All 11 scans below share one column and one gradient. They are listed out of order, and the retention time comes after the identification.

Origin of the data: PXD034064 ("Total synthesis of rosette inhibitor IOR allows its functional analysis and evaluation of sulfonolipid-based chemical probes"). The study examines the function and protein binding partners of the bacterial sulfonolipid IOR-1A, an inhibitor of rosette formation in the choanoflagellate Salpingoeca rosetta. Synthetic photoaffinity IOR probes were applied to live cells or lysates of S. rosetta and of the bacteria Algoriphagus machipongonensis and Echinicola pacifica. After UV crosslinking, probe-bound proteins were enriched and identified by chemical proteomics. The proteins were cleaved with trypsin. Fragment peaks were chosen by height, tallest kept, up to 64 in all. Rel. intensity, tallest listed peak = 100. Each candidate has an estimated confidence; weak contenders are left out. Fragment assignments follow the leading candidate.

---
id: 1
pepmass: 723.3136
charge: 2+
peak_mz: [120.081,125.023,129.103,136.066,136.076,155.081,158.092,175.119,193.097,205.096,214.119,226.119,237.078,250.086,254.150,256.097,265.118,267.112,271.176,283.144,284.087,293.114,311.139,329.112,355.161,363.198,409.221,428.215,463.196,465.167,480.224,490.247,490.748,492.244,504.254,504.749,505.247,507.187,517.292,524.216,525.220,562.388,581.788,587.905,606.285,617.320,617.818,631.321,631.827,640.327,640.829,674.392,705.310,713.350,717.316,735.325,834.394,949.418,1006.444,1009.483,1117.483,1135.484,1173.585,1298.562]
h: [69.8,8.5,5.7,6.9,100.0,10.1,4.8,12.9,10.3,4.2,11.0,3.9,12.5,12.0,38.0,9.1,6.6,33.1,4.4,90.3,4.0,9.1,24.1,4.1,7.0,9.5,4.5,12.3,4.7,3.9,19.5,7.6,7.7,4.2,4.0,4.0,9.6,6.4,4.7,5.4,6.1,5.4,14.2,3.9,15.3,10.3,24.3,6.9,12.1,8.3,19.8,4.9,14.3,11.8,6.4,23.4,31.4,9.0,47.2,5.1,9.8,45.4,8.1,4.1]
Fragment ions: 175.119 y(1) | 363.198 y(3) | 492.244 y(4) | 606.285 y(5) | 735.325 y(6) | 834.394 y(7) | 949.418 y(8) | 1006.444 y(9) | 1135.484 y(10) | 1298.562 y(11) | 311.139 b(2) | 158.092 y(1)-17 | 717.316 y(6)-18 | 1117.483 y(10)-18 | 283.144 a(2) | 265.118 int(YE-28) | 293.114 int(YE) | 120.081 imm F | 136.076 imm Y
Match: FYEGDVENETSR
P(correct): 0.99
Alternatives: -
Eluted at 39.5 min

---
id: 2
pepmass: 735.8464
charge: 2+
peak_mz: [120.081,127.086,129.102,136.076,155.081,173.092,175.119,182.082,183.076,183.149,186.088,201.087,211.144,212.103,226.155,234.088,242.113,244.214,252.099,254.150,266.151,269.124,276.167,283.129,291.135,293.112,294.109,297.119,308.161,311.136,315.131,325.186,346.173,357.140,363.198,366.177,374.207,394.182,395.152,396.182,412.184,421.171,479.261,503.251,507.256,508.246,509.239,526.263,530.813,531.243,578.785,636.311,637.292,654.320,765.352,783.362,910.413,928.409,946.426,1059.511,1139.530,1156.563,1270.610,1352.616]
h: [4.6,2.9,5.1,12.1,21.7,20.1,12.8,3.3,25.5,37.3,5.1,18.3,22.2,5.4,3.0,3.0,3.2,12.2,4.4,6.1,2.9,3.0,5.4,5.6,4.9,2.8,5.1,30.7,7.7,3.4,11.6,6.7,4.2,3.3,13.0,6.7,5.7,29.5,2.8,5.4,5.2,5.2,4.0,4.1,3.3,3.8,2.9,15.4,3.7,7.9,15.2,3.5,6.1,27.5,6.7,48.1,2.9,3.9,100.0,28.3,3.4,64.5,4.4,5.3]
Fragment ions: 175.119 y(1) | 276.167 y(2) | 363.198 y(3) | 526.263 y(4) | 654.320 y(5) | 783.362 y(6) | 946.426 y(7) | 1059.511 y(8) | 1156.563 y(9) | 578.785 y(9)^2+ | 1270.610 y(10) | 201.087 b(2) | 315.131 b(3) | 412.184 b(4) | 346.173 y(3)-17 | 509.239 y(4)-17 | 636.311 y(5)-18 | 637.292 y(5)-17 | 765.352 y(6)-18 | 1139.530 y(9)-17 | 183.076 b(2)-18 | 297.119 b(3)-18 | 395.152 b(4)-17 | 507.256 b(5)-18 | 928.409 b(8)-17 | 173.092 a(2) | 183.149 int(PL-28) | 186.088 int(AN) | 211.144 int(PL) | 212.103 int(NP) | 293.112 int(YE) | 325.186 int(NPL) | 374.207 int(PLY) | 421.171 int(YEQ) | 503.251 int(PLYE) | 136.076 imm Y
Match: EANPLYEQYSTR
P(correct): 0.99
Alternatives: -
Eluted at 49.1 min

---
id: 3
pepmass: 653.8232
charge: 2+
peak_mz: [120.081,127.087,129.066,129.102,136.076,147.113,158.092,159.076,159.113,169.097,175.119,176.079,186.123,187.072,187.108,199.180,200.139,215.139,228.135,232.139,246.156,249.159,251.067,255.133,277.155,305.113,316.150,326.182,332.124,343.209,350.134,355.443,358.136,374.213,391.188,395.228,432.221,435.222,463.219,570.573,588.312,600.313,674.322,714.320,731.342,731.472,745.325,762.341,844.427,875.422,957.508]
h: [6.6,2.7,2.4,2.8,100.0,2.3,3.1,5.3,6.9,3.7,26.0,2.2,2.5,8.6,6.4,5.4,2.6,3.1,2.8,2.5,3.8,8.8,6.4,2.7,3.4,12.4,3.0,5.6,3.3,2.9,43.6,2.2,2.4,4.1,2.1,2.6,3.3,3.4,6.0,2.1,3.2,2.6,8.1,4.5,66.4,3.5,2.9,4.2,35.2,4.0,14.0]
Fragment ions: 175.119 y(1) | 246.156 y(2) | 374.213 y(3) | 674.322 y(6) | 731.342 y(7) | 844.427 y(8) | 957.508 y(9) | 187.072 b(2) | 350.134 b(3) | 463.219 b(4) | 158.092 y(1)-17 | 714.320 y(7)-17 | 332.124 b(3)-18 | 159.076 a(2) | 435.222 a(4) | 228.135 int(IGG) | 249.159 int(YL-28) | 277.155 int(YL) | 358.136 int(GGNE) | 136.076 imm Y
Match: DAYLIGGNEQAR
P(correct): 0.99
Alternatives: -
Eluted at 47.7 min

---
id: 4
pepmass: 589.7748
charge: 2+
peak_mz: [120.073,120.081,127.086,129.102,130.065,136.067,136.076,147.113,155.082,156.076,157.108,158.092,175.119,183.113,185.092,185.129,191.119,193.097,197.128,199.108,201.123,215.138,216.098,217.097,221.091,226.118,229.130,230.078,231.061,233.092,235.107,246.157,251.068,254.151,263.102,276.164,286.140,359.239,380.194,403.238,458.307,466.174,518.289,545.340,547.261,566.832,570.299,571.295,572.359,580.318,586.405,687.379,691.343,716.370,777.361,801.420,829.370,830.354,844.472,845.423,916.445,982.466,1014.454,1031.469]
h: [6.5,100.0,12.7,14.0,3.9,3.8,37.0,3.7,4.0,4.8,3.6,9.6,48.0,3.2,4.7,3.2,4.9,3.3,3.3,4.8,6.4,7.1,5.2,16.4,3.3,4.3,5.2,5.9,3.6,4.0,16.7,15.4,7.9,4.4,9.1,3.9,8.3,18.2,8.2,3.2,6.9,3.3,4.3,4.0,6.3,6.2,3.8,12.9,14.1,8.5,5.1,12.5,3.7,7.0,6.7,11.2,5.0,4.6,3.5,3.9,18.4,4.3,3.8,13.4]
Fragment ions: 175.119 y(1) | 246.157 y(2) | 359.239 y(3) | 458.307 y(4) | 572.359 y(5) | 687.379 y(6) | 801.420 y(7) | 916.445 y(8) | 1031.469 y(9) | 263.102 b(2) | 157.108 y(1)-18 | 158.092 y(1)-17 | 229.130 y(2)-17 | 1014.454 y(9)-17 | 235.107 a(2) | 185.129 int(IA) | 230.078 int(DN) | 231.061 int(DD) | 120.081 imm F
Match: FDDNDNVIAR
P(correct): 0.99
Alternatives: -
Eluted at 41.5 min

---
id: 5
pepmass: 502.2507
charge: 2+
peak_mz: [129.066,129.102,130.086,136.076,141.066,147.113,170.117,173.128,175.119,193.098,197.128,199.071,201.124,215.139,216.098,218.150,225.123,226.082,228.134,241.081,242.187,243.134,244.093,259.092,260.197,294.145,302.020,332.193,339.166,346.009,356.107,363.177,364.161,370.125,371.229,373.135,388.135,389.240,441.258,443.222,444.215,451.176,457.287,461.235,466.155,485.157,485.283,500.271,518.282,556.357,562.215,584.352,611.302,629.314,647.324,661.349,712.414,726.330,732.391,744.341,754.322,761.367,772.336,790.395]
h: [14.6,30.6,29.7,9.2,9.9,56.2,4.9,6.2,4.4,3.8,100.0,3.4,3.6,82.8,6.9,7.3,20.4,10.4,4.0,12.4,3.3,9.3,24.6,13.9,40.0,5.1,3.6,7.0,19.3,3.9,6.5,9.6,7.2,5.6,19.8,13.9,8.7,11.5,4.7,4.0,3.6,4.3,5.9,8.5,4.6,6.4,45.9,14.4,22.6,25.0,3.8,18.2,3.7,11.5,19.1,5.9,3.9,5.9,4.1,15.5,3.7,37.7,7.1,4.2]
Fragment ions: 147.113 y(1) | 260.197 y(2) | 389.240 y(3) | 518.282 y(4) | 647.324 y(5) | 761.367 y(6) | 243.134 b(2) | 129.102 y(1)-18 | 130.086 y(1)-17 | 242.187 y(2)-18 | 371.229 y(3)-18 | 500.271 y(4)-18 | 629.314 y(5)-18 | 744.341 y(6)-17 | 225.123 b(2)-18 | 339.166 b(3)-18 | 215.139 a(2) | 216.098 int(NE-28) | 226.082 int(NE-18) | 228.134 int(LN) | 241.081 int(EE-18) | 244.093 int(NE) | 259.092 int(EE) | 370.125 int(EEE-18) | 373.135 int(NEE) | 388.135 int(EEE)
Match: ELNEEEIK
P(correct): 0.99
Alternatives: -
Eluted at 29.5 min

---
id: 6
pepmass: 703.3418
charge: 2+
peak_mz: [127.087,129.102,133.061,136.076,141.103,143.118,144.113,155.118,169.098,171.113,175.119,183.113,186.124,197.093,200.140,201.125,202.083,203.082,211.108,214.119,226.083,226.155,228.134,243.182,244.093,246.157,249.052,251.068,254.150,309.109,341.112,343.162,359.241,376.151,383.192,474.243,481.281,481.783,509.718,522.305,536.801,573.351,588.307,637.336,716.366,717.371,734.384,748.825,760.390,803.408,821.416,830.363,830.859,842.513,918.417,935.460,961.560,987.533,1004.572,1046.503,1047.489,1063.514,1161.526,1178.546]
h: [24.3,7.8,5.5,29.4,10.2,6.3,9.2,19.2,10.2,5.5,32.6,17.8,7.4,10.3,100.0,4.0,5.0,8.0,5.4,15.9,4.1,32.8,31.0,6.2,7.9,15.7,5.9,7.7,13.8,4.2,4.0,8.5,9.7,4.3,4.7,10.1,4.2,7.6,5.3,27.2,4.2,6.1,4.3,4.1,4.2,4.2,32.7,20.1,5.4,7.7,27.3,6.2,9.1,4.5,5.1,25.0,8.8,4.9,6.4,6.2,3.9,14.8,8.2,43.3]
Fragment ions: 175.119 y(1) | 246.157 y(2) | 359.241 y(3) | 522.305 y(4) | 637.336 y(5) | 734.384 y(6) | 821.416 y(7) | 935.460 y(8) | 1063.514 y(9) | 1178.546 y(10) | 228.134 b(2) | 343.162 b(3) | 803.408 y(7)-18 | 1161.526 y(10)-17 | 211.108 b(2)-17 | 200.140 a(2) | 202.083 int(NS) | 244.093 int(DQ) | 376.151 int(PDY) | 136.076 imm Y
Match: NIDQNSPDYIAR
P(correct): 0.99
Alternatives: -
Eluted at 42.7 min

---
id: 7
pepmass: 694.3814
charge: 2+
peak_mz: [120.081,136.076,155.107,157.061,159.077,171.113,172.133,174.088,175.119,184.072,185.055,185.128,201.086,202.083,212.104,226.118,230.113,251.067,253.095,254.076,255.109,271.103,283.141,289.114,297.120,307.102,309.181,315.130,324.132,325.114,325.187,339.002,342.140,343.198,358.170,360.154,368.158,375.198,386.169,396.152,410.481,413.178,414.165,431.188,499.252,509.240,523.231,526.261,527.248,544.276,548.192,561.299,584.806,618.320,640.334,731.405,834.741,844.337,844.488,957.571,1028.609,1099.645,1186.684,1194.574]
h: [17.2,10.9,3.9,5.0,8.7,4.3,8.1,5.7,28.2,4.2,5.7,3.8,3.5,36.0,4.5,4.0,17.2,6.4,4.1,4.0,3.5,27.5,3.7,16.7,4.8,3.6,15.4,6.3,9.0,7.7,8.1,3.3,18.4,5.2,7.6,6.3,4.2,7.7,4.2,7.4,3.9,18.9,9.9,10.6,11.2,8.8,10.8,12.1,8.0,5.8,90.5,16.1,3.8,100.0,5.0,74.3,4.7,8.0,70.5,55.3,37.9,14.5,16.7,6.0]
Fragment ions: 175.119 y(1) | 375.198 y(3) | 561.299 y(5) | 618.320 y(6) | 731.405 y(7) | 844.488 y(8) | 957.571 y(9) | 1028.609 y(10) | 1099.645 y(11) | 1186.684 y(12) | 202.083 b(2) | 289.114 b(3) | 360.154 b(4) | 431.188 b(5) | 544.276 b(6) | 358.170 y(3)-17 | 184.072 b(2)-18 | 185.055 b(2)-17 | 271.103 b(3)-18 | 342.140 b(4)-18 | 413.178 b(5)-18 | 414.165 b(5)-17 | 526.261 b(6)-18 | 527.248 b(6)-17 | 640.334 b(7)-17 | 174.088 a(2) | 159.077 int(SA) | 171.113 int(LG) | 185.128 int(AL) | 201.086 int(AE) | 212.104 int(SAA-18) | 230.113 int(SAA) | 343.198 int(SAAL)
Match: SNSAALLLGSVAER
P(correct): 0.99
Alternatives: -
Eluted at 63.6 min

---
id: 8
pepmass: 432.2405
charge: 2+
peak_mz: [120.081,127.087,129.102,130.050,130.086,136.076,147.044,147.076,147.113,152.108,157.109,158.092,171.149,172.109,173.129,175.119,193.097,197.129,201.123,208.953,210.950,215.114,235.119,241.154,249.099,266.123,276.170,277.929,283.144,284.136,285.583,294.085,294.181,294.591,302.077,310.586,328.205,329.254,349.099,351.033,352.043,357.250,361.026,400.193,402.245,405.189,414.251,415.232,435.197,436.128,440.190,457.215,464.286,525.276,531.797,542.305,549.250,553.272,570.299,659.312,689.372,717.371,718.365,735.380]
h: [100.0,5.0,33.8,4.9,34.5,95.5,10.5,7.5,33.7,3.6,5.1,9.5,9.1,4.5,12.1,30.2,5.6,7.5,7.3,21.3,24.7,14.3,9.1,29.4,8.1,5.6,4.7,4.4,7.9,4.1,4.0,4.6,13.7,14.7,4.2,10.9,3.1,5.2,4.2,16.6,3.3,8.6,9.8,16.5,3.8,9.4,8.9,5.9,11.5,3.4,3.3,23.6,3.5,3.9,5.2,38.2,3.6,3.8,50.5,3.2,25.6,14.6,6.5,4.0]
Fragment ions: 147.113 y(1) | 294.181 y(2) | 464.286 y(4) | 400.193 b(3) | 457.215 b(4) | 570.299 b(5) | 717.371 b(6) | 129.102 y(1)-18 | 130.086 y(1)-17 | 276.170 y(2)-18 | 440.190 b(4)-17 | 553.272 b(5)-17 | 542.305 a(5) | 689.372 a(6) | 120.081 imm F
Match: RQDGLFK
P(correct): 0.90
Alternatives: -
Eluted at 22.8 min

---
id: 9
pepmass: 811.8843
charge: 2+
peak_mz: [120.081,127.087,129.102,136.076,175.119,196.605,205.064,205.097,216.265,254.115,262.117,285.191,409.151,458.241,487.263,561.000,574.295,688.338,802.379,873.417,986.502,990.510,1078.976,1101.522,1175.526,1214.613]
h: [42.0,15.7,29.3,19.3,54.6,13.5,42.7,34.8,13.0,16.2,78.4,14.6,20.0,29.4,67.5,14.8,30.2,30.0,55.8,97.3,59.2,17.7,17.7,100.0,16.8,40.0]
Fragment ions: 175.119 y(1) | 487.263 y(4) | 574.295 y(5) | 688.338 y(6) | 802.379 y(7) | 873.417 y(8) | 986.502 y(9) | 1101.522 y(10) | 1214.613 y(11) | 205.097 b(2) | 262.117 b(3) | 409.151 b(4) | 458.241 b(5)-64 | 205.064 int(GM(ox)) | 120.081 imm F
Match: GFGM(ox)LDLANNSPSQR
P(correct): 0.99
Alternatives: -
Eluted at 56.1 min

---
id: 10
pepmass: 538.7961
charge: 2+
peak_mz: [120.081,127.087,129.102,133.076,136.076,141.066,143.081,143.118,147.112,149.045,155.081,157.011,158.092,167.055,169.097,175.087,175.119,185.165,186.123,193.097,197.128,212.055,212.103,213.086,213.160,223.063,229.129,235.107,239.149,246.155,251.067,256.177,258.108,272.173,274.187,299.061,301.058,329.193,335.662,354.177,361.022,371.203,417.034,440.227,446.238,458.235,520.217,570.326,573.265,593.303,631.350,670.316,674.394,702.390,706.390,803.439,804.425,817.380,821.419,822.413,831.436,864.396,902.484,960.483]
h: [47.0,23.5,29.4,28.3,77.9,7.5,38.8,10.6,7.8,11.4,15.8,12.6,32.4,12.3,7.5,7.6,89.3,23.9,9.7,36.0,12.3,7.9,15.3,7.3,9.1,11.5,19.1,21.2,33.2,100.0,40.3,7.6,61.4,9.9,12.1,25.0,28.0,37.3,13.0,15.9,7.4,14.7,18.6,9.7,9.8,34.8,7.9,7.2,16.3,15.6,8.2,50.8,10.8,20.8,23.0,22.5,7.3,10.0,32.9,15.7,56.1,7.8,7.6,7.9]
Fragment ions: 175.119 y(1) | 246.155 y(2) | 446.238 y(4) | 593.303 y(5) | 706.390 y(6) | 821.419 y(7) | 256.177 b(2) | 371.203 b(3) | 631.350 b(5) | 702.390 b(6) | 831.436 b(7) | 902.484 b(8) | 158.092 y(1)-17 | 229.129 y(2)-17 | 960.483 y(8)-17 | 239.149 b(2)-17 | 354.177 b(3)-17 | 674.394 a(6) | 803.439 a(7) | 120.081 imm F
Match: VRDLFAEAR
P(correct): 0.99
Alternatives: -
Probable co-eluting peptide: AADFPDEPGR [z=2] - 143.081 b(2) | 258.108 b(3) | 329.193 y(3) | 458.235 y(4) | 573.265 y(5) | 670.316 y(6) | 817.380 y(7)
Eluted at 38.7 min

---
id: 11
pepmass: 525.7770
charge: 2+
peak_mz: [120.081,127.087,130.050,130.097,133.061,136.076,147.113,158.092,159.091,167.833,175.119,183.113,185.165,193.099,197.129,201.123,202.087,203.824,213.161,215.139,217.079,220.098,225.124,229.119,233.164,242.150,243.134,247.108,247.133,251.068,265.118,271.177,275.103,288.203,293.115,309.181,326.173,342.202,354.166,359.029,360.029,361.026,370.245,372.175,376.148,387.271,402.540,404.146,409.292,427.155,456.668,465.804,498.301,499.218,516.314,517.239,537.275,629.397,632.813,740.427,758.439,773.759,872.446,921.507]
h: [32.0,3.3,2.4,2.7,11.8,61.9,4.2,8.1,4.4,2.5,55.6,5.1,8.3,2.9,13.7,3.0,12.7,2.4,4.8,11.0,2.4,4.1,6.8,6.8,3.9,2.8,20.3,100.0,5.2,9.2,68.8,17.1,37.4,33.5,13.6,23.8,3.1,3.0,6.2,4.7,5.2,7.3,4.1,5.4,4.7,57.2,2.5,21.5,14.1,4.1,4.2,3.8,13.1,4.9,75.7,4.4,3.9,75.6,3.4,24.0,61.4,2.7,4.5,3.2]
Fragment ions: 175.119 y(1) | 288.203 y(2) | 387.271 y(3) | 516.314 y(4) | 629.397 y(5) | 758.439 y(6) | 921.507 y(7) | 293.115 b(2) | 158.092 y(1)-17 | 271.177 y(2)-17 | 370.245 y(3)-17 | 498.301 y(4)-18 | 740.427 y(6)-18 | 275.103 b(2)-18 | 404.146 b(3)-18 | 265.118 a(2) | 185.165 int(VL-28) | 201.123 int(EV-28) | 213.161 int(VL) | 215.139 int(EL-28) | 225.124 int(EL-18) | 229.119 int(EV) | 243.134 int(EL) | 342.202 int(LEV) | 354.166 int(ELE-18) | 372.175 int(ELE) | 136.076 imm Y
Match: EYELEVLR
P(correct): 0.99
Alternatives: -
Eluted at 59.1 min